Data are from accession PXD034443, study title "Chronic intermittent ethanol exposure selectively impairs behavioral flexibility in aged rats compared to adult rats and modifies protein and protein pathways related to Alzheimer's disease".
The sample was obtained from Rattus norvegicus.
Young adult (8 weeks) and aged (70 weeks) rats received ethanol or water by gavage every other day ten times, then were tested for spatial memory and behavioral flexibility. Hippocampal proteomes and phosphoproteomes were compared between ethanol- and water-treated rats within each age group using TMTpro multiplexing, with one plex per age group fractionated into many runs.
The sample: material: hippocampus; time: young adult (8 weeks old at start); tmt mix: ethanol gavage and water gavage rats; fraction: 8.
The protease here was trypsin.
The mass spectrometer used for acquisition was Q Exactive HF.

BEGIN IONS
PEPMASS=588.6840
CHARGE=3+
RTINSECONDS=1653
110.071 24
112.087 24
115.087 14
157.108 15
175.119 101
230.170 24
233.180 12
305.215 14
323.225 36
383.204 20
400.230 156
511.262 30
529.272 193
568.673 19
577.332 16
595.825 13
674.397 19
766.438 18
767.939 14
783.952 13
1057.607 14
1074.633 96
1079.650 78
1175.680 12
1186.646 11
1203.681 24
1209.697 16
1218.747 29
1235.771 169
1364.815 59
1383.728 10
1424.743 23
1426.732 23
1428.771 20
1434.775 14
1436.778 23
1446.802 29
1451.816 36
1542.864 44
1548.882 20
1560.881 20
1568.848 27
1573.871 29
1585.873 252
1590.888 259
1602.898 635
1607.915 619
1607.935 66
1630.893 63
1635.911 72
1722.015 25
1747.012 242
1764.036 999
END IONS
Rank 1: (+304.21)-LRNK(+304.21)DEPQR
Posterior probability: 99%
Molecular formula: C63[13C]14H132N20[15N]4O22 | Matched intensity: 38% | Neutral mass: 1763.030 Da
Explained peaks: imm R-NH3 112.087; y1-H2O 157.108; y1 175.119; tag ion 305.215; y3-NH3 383.204; y3 400.230; y4-H2O 511.262; y4 529.272; y7 2+ 595.825; b6-NH3 2+ 674.397; b5-NH3 1218.747; b5 1235.771; b6 1364.815; prec 1764.036